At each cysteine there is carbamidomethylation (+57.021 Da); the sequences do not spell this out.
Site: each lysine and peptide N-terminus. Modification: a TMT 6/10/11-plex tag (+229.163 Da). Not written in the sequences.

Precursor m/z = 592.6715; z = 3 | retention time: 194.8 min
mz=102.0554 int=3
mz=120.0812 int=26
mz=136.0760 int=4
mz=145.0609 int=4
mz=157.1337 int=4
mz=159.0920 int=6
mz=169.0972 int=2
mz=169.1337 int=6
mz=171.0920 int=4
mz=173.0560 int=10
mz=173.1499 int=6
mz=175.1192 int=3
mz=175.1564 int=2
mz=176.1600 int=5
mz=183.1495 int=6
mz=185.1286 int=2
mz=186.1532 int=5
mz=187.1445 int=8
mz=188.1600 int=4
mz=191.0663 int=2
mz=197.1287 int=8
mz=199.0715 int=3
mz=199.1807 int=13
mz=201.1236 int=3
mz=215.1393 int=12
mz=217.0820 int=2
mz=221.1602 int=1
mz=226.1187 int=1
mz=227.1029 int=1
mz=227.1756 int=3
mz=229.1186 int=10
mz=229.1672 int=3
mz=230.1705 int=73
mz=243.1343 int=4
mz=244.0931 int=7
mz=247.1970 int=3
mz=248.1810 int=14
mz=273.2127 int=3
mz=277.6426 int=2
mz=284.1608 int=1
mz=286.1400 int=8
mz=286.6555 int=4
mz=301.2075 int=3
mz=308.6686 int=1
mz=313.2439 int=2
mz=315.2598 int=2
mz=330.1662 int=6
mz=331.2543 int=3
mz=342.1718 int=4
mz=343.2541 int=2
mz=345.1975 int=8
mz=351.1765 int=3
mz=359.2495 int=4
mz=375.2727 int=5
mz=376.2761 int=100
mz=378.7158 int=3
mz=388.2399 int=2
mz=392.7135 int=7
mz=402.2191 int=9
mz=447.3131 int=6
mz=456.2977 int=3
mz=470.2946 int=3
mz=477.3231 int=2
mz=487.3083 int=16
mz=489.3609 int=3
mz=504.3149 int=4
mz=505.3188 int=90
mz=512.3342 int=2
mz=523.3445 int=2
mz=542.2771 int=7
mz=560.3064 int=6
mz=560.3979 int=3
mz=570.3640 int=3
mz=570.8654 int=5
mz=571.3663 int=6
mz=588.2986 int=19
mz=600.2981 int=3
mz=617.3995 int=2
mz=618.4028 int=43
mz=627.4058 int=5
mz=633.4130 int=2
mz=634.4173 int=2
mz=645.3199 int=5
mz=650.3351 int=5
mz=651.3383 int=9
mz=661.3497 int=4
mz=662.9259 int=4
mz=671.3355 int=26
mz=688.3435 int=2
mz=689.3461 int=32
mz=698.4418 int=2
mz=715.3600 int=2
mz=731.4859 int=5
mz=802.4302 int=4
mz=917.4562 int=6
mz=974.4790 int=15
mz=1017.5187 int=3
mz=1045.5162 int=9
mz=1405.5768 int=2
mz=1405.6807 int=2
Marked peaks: 376.2761: y1 +K, 505.3188: y2 +E, 618.4028: y3 +L, 731.4859: y4 +L, 345.1975: b1 +D, 402.2191: b2 +G, 588.2986: b3 +W, 689.3461: b4 +T, 802.4302: b5 +I, 917.4562: b6 +D, 974.4790: b7 +G, 1045.5162: b8 +A, 359.2495: y1-NH3, 487.3083: y2-H2O, 671.3355: b4-H2O, 560.3064: a3, 661.3497: a4, 1017.5187: a8, 145.0609: DG-CO internal, 157.1337: AL-CO internal, 173.0560: DG internal, 185.1286: AL internal, 187.1445: TI-CO internal, 197.1287: TI-H2O internal, 199.1807: LL-CO internal, 201.1236: ID-CO internal, 215.1393: TI internal, 227.1756: LL internal, 229.1186: ID internal, 243.1343: LE internal, 244.0931: DGA internal, 286.1400: IDG internal, 330.1662: TID internal, 102.0554: immonium E, 159.0920: immonium W, 230.1705: cleaved tag
Peptide call: DGWTIDGALLEK
Confidence: 99%
Lower-ranked matches: none
Modifications: only the fixed ones
Chemical formula: C75[13C]8H132N16[15N]2O24
Bond coverage: 11 of 11
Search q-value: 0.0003
Observed mass: 1774.993 Da
Order taken from the database: none

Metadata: The material is from Emiliania huxleyi. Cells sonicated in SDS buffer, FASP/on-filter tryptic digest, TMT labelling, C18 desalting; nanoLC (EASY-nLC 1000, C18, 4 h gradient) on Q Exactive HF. Protein cleavage by trypsin. These are HCD spectra acquired on Q Exactive HF.